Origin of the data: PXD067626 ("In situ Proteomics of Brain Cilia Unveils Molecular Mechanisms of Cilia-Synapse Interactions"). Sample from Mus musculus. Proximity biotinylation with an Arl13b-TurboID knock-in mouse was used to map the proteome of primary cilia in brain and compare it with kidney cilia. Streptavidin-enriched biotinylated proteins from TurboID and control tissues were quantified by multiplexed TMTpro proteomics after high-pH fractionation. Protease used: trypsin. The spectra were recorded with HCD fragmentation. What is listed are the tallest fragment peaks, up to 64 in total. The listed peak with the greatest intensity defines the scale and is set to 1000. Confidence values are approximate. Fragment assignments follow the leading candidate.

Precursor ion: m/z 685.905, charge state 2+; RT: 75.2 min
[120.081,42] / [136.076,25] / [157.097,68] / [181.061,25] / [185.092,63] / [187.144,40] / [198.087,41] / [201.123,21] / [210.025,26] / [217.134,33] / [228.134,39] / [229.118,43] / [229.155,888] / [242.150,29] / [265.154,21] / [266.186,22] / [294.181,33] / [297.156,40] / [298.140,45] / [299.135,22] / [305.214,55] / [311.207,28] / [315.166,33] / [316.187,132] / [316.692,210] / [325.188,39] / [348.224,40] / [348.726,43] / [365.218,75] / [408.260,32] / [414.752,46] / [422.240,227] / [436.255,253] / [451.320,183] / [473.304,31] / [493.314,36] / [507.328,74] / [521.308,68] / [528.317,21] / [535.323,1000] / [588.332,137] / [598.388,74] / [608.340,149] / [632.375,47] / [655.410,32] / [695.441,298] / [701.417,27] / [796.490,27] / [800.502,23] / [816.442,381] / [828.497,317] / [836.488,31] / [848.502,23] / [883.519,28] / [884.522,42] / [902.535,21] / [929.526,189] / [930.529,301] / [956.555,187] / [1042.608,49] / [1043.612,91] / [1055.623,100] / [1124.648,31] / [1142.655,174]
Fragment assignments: internal-SP-CO 157.097 | internal-SP 185.092 | internal-VQ 228.134 | y2 229.155 | internal-VPP 294.181 | internal-QVS-H2O 297.156 | tag ion 305.214 | internal-QVS 315.166 | y3 316.187 | internal-PVQ 325.188 | a1 408.260 | internal-PPVQ 422.240 | b1 436.255 | a2 507.328 | internal-PPVQV 521.308 | b2 535.323 | internal-PPVQVS 608.340 | b3 632.375 | a5 800.502 | b5 828.497 | y8 836.488 | b6 956.555 | b7 1055.623 | b8-H2O 1124.648 | b8 1142.655
Candidate peptides:
* (tmtpro)-MVPPVQVSPL (near certain)
Modifications: a TMTpro tag on the N-terminus
Molecular formula: C57[13C]7H108N12[15N]2O16S
Calculated monoisotopic mass: 1369.7964 Da
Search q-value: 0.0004
Protein's organism: Mus musculus
Measured neutral mass: 1369.795 Da
Cleavage: one end was not made by the enzyme
Order not fixed by the main ion series: P4-V5, P9-L10